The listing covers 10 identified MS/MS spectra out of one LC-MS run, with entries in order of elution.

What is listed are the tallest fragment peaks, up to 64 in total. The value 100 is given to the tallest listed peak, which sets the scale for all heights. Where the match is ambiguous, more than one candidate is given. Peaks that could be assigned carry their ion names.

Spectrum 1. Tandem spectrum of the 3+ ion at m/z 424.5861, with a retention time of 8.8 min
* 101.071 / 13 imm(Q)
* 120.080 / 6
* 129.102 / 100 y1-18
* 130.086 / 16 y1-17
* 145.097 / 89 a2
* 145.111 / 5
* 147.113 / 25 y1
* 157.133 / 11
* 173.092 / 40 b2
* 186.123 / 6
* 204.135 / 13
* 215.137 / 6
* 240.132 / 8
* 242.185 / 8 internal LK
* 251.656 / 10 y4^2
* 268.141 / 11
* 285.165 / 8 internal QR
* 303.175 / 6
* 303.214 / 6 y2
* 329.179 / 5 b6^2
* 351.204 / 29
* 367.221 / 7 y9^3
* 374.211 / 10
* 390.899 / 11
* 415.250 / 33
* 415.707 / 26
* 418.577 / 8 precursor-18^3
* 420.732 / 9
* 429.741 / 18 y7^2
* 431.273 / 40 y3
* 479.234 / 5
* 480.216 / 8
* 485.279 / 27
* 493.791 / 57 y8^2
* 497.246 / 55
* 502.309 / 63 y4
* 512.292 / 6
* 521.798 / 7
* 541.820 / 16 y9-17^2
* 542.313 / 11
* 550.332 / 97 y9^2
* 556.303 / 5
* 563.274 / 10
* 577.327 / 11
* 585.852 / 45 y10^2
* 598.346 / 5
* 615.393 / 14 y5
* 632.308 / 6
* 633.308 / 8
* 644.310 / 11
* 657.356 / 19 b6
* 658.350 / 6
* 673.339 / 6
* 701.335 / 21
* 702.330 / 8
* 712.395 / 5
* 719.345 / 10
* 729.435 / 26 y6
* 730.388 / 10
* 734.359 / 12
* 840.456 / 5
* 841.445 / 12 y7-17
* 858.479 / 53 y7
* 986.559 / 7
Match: TALKENLAQRK
Match probability: 99%

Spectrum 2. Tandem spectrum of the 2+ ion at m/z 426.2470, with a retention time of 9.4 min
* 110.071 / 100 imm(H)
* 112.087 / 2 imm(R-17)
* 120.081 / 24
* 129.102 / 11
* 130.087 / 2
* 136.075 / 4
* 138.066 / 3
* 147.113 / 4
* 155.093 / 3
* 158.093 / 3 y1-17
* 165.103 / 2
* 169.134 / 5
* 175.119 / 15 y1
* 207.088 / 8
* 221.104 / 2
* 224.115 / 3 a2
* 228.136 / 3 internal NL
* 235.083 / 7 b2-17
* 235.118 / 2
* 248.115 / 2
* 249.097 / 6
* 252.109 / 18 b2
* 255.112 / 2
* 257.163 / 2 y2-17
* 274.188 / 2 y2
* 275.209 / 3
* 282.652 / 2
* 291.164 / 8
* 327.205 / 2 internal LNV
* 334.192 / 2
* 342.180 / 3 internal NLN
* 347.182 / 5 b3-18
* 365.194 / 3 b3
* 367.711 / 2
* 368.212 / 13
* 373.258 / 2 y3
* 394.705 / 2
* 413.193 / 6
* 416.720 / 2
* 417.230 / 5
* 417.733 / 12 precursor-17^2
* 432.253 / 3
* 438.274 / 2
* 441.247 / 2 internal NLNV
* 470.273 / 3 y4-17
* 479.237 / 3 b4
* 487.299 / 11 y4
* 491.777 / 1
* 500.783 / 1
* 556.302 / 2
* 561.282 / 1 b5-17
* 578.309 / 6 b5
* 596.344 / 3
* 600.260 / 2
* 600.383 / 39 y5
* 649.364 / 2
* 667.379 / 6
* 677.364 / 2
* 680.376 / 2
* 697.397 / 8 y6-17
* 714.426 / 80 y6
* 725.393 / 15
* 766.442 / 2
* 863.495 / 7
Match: HNLNVVR
Match probability: 99%
Probable second peptide in the scan: FQHPVAGTYKK/3 at m/z 425.90, with 147.113 = y1, 275.209 = y2, 413.193 = b3, 438.274 = y3, 596.344 = y5, 667.379 = y6, 766.442 = y7, 863.495 = y8

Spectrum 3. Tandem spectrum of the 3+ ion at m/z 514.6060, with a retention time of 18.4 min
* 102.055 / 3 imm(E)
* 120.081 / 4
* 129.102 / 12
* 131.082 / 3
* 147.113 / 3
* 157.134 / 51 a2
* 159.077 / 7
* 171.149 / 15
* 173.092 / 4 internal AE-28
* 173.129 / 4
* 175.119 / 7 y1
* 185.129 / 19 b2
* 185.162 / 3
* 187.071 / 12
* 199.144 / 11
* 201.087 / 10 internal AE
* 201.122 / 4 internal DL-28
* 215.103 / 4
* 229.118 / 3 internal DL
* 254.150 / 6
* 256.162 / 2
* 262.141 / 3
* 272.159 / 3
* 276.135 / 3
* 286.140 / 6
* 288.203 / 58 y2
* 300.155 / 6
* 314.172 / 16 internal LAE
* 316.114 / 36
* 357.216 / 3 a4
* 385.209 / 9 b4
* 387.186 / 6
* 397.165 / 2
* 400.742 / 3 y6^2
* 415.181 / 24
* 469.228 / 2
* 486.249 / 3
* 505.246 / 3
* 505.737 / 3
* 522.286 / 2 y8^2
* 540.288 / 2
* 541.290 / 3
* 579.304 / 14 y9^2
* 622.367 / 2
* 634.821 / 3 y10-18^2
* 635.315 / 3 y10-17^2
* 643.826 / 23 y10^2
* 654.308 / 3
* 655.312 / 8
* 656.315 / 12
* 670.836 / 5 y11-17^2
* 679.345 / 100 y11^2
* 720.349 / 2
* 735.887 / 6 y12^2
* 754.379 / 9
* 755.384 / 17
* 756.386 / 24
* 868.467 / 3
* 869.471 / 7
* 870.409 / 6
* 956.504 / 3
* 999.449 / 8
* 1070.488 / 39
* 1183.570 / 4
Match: ALAENNERLQDLR
Match probability: 99%

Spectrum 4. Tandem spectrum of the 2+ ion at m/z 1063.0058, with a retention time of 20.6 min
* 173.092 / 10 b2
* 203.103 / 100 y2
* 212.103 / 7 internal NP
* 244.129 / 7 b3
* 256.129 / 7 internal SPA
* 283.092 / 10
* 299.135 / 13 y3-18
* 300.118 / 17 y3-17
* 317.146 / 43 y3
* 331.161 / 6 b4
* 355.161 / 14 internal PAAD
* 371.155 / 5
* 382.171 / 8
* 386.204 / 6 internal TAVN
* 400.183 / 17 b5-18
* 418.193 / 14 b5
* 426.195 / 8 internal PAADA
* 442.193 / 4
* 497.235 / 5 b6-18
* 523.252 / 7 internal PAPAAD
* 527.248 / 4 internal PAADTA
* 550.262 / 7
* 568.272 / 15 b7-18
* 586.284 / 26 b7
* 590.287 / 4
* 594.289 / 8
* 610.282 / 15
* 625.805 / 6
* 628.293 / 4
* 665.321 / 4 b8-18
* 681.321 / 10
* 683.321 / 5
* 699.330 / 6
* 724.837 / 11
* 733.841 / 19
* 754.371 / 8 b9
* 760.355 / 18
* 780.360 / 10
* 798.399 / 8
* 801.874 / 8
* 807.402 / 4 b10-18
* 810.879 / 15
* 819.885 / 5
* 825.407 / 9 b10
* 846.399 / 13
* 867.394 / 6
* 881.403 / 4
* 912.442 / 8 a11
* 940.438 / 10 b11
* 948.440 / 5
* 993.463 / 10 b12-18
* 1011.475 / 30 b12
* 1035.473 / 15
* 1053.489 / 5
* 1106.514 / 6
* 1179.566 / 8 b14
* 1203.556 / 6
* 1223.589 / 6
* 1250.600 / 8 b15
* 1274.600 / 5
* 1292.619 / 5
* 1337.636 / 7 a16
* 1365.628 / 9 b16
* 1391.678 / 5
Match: TAASSPAPAADAPAADTATAVNPS
Match probability: 99%

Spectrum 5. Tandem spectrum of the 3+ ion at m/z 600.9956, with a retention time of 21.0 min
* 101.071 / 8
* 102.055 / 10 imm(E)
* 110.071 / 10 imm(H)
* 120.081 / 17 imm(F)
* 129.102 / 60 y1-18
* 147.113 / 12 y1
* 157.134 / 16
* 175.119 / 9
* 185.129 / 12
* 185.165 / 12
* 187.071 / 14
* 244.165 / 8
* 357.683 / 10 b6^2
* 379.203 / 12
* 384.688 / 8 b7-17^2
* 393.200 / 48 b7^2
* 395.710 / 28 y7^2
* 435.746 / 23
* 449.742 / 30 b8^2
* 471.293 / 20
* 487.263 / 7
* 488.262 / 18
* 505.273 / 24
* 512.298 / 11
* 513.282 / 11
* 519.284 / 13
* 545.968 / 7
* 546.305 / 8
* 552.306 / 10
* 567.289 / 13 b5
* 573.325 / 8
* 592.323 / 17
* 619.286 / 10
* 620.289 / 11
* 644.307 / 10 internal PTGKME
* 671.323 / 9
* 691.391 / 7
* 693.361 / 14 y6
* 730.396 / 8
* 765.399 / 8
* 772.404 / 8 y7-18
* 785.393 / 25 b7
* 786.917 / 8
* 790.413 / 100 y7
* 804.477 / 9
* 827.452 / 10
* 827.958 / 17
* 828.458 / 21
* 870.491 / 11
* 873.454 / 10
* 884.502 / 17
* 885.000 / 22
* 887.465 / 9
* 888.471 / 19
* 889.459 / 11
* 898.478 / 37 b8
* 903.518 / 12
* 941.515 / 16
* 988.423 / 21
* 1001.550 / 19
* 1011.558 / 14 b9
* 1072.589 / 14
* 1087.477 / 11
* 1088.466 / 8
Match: KVSDHFAIIPTGKMEK
Match probability: 99%

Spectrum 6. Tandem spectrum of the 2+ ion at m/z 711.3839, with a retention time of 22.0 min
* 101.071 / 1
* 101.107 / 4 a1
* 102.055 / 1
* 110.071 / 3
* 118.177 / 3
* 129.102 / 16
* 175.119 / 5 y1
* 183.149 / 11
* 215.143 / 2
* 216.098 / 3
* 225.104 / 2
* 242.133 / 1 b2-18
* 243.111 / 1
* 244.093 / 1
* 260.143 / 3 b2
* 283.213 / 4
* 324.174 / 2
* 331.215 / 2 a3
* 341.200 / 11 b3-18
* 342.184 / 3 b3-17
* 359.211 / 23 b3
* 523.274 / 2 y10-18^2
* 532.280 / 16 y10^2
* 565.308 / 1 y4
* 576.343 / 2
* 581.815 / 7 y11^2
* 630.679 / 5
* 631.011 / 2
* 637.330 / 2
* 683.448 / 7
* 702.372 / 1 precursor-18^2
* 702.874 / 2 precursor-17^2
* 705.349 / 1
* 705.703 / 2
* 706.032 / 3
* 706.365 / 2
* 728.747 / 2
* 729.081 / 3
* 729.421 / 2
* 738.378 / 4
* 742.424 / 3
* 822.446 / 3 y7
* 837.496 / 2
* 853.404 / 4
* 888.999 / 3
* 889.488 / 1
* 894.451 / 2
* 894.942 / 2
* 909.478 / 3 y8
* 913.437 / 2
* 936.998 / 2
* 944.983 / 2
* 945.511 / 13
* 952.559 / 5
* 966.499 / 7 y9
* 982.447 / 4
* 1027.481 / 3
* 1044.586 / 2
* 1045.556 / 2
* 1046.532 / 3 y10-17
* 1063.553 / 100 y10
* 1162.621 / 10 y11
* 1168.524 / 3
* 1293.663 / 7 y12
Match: KMVPGSGSINYLR
Match probability: 99%

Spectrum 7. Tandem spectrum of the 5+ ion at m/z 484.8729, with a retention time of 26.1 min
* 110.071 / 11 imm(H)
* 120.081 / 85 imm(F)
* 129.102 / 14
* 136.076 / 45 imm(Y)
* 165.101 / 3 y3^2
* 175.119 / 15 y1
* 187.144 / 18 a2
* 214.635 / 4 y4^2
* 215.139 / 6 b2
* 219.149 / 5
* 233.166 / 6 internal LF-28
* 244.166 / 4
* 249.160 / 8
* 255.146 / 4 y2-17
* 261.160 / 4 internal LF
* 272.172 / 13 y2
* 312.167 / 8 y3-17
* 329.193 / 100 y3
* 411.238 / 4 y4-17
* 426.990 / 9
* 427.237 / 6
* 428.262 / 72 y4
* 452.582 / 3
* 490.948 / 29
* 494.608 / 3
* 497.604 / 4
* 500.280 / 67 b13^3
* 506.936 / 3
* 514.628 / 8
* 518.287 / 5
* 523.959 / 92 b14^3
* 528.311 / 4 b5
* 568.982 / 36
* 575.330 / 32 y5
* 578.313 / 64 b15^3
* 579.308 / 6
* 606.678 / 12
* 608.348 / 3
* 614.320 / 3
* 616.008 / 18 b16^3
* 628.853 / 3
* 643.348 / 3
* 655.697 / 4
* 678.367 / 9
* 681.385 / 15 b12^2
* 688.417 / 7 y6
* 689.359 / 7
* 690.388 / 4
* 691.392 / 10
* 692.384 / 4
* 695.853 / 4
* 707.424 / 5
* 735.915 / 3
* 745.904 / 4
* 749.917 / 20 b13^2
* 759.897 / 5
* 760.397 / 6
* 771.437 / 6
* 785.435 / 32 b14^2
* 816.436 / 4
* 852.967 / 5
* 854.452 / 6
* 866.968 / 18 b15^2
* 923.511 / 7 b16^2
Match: TLKNAIEHNRLAHAYLFVGPR
Match probability: 99%

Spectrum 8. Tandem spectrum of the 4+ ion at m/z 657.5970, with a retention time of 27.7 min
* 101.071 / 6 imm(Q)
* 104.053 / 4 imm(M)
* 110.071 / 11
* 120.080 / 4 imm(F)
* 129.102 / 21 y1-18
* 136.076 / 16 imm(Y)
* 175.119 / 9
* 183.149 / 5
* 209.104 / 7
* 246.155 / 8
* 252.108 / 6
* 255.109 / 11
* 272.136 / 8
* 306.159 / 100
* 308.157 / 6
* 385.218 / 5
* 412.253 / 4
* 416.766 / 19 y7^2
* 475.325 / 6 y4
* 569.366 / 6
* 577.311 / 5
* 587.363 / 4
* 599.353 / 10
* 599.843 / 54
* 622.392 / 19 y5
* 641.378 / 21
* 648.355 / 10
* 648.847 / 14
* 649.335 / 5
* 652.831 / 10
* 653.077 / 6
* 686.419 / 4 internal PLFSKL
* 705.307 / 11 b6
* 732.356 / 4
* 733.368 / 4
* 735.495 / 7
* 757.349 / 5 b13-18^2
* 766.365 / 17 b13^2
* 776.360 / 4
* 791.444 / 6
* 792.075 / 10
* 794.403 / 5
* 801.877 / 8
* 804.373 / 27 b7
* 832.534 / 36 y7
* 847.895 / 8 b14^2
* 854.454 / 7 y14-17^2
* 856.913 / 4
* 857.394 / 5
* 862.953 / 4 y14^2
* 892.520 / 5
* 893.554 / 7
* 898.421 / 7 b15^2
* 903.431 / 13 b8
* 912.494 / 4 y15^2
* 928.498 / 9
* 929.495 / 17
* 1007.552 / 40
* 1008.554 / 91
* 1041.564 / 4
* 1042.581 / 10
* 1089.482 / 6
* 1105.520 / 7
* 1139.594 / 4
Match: KMQEMGVVQEDKQYTPLFSKLK
Match probability: 90%

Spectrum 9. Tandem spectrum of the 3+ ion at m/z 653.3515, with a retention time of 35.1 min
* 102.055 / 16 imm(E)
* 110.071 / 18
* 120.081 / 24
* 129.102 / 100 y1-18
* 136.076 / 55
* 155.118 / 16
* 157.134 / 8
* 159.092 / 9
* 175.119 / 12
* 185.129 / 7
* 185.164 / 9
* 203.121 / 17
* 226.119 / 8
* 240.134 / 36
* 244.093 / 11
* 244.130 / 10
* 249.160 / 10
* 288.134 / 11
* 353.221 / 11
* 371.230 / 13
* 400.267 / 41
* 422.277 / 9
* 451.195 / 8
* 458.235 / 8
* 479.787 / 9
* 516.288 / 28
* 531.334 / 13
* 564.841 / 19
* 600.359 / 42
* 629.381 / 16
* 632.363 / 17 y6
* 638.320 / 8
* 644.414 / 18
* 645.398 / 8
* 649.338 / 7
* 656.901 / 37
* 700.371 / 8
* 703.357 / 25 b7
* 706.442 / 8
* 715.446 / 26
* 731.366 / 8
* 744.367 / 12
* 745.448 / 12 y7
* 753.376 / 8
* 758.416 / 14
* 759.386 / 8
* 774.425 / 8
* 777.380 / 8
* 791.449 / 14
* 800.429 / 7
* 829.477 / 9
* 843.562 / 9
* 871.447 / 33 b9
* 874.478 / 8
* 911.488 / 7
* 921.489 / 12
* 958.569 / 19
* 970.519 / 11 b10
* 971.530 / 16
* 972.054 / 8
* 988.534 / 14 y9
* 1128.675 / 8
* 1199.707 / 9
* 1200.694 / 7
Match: TGSRVMAPAVNELADIVSK
Match probability: 90%

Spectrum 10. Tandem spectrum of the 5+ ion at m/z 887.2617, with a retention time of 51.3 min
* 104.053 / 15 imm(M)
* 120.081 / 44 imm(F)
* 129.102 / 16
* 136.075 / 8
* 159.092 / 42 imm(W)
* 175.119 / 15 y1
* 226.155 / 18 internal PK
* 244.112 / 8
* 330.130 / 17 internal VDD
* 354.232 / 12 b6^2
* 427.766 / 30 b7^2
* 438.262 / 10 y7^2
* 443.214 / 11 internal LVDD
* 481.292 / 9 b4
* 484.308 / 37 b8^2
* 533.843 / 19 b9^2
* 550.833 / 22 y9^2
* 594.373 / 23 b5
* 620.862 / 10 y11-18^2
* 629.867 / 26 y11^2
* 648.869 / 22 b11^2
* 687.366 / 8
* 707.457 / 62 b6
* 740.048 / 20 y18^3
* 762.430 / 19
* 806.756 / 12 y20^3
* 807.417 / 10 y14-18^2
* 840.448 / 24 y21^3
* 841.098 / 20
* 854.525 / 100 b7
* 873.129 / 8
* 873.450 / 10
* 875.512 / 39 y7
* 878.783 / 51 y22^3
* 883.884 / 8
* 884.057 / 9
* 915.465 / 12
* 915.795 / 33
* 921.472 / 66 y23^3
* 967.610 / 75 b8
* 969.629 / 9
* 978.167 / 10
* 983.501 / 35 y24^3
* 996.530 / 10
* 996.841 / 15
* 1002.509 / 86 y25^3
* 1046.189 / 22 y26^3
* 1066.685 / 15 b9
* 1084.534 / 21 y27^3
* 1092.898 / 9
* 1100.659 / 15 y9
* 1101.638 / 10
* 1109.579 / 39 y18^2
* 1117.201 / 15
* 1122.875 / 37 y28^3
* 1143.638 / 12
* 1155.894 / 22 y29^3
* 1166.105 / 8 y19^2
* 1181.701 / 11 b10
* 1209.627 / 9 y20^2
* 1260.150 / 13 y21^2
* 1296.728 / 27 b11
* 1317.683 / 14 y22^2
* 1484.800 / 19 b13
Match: RPNIILFLVDDMGWQDTSLPFWREEDGTPKPTFLNKR
Match probability: 99%

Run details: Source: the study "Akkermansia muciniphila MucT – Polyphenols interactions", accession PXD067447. Sample species: Akkermansia muciniphila ATCC BAA-835. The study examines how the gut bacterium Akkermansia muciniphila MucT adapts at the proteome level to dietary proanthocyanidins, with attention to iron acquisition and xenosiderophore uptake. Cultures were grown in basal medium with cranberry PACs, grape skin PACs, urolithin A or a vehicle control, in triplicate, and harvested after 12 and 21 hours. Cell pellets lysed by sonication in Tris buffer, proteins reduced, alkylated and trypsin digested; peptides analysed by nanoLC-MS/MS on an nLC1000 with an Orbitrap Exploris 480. Sample conditions: strain: MucT (ATCC BAA-835); material: cells; medium: basal medium; treatment: vehicle control; time: 12 h. Protease for the digest: trypsin. The fragmentation method was HCD, and the measurements were made on Orbitrap Exploris 480.